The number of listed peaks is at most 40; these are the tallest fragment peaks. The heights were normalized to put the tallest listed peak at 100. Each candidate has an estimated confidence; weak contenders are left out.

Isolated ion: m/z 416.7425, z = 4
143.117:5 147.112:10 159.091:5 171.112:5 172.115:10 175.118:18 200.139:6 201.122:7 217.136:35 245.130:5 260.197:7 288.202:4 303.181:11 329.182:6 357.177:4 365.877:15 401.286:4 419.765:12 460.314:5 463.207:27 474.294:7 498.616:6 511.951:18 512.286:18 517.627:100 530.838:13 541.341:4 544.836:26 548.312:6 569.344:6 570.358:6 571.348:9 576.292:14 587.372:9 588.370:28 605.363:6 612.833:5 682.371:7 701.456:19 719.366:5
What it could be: {"LGLREIRIHLC[+57.0215]QR": "99%"}
Modifications: carbamidomethylation on C11
Formula: C71H126N26O18S
Theoretical neutral mass: 1662.9464 Da
Precursor mass error: -3.3 ppm
Share of listed intensity explained: 51%
Bonds covered: 9 of 12
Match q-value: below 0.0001
Source protein: NADH dehydrogenase [ubiquinone] 1 alpha subcomplex subunit 2 (NDUFA2, O43678)
Organism: Homo sapiens
Measured neutral mass: 1662.941 Da
Order taken from the database: L3-R4, I6-R7, C11-Q12
Peak labels: 517.63 (y(12)+++), 463.21 (y(3)), 544.84 (b(9)++), 175.12 (y(1)), 365.88 (y(8)+++), 576.29 (y(4)), 419.77 (b(7)++), 682.37 (y(10)-NH3++), 569.34 (b(5)), 548.31 (y(8)++), 498.62 (y(11)+++), 612.83 (y(9)++), 143.12 (a(2)), 171.11 (b(2)), 541.34 (a(5)), 357.18 (y(5)++)

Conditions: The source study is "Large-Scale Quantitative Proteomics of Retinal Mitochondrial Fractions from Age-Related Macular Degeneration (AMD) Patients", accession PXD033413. Sampled organism(s): Homo sapiens. Conditions of this sample: material: retinal pigment epithelium, organelle-enriched fraction; clinical group: no AMD (Minnesota Grading System stage 1). The peptides result from digestion with trypsin. The spectra were recorded on Orbitrap Fusion Lumos.